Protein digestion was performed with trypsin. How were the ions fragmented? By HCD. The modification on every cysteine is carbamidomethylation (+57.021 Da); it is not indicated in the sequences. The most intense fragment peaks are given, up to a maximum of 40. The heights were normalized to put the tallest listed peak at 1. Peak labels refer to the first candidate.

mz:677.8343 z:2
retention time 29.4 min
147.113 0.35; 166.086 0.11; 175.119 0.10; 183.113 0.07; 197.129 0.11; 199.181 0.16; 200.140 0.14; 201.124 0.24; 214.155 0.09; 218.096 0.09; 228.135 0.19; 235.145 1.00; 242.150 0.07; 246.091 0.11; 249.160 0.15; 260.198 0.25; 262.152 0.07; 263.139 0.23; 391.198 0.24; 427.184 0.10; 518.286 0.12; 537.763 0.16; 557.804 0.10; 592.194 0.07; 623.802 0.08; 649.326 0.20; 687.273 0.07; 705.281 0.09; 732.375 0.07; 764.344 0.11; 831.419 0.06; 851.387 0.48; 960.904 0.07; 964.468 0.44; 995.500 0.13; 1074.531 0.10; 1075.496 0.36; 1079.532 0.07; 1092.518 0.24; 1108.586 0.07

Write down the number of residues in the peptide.
Residue count: 11.

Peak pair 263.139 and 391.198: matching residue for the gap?
Observed 128.059, residue mass 128.059, matched to glutamine (Q).

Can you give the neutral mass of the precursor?
1353.654 Da, where the mass equals 2 times (m/z − 1.00728).

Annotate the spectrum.
147.113 y(1) +K | 260.198 y(2) +L | 518.286 y(4) +EE | 649.326 y(5) +M | 764.344 y(6) +D | 851.387 y(7) +S | 964.468 y(8) +L | 1092.518 y(9) +Q | 263.139 b(2) +YV | 391.198 b(3) +Q | 1074.531 y(9)-H2O | 1075.496 y(9)-NH3 | 537.763 y(9)-H2O^2+ | 235.145 a(2) | 183.113 LS-H2O internal | 200.140 VQ-CO internal | 201.124 LS internal | 214.155 QL-CO internal | 228.135 VQ internal | 242.150 QL internal

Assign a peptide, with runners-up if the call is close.
YVQLSDMEELK (99%)

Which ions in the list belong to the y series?
y1, y2, y4, y5, y6, y7, y8 and y9.

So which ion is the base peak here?
Ion a(2) is the peak at m/z 235.145: the first 2 residues (YV), charge 1+, minus CO.

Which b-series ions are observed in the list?
b2 and b3.